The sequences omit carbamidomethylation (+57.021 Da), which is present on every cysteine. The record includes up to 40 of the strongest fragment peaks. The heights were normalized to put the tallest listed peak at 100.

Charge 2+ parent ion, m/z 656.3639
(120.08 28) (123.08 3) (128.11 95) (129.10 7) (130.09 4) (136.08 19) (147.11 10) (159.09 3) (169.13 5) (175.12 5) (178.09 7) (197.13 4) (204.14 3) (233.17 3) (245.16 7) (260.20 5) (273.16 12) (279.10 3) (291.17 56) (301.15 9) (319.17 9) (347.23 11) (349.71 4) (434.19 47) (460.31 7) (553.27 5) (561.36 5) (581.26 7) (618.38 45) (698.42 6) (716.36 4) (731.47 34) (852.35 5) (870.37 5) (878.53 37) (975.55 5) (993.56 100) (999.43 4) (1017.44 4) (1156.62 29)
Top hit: [+42.0106]-LYDFLGTLSLK
Est. probability: 85%
Modifications: acetylation on the N-terminus
Chemical formula: C63H98N12O18
Monoisotopic mass: 1310.7122 Da
Measured neutral mass: 1310.713 Da
Stretches of unproven order: none
Ion assignments: 120.08 [immonium F] | 128.11 [a1] | 129.10 [y1-H2O] | 130.09 [y1-NH3] | 136.08 [immonium Y] | 147.11 [y1] | 260.20 [y2] | 279.10 [int(YD)] | 291.17 [a2] | 301.15 [b2-H2O] | 319.17 [b2] | 347.23 [y3] | 434.19 [b3] | 460.31 [y4] | 553.27 [a4] | 561.36 [y5] | 581.26 [b4] | 618.38 [y6] | 731.47 [y7] | 878.53 [y8] | 975.55 [y9-H2O] | 993.56 [y9] | 1156.62 [y10]

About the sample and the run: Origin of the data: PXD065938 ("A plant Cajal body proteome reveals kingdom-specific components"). Biological source: Nicotiana benthamiana. Recorded for this sample: material: leaf nuclear fractions and isolated Cajal bodies; extract: fluorescence-activated sorted nuclei and particles, crosslink reversed; method: label-free, Orbitrap Exploris 480, top20 HCD; pooled peak list. Cleavage enzyme: trypsin. Fragment peaks have been charge-reduced to 1+ wherever their charge could be determined.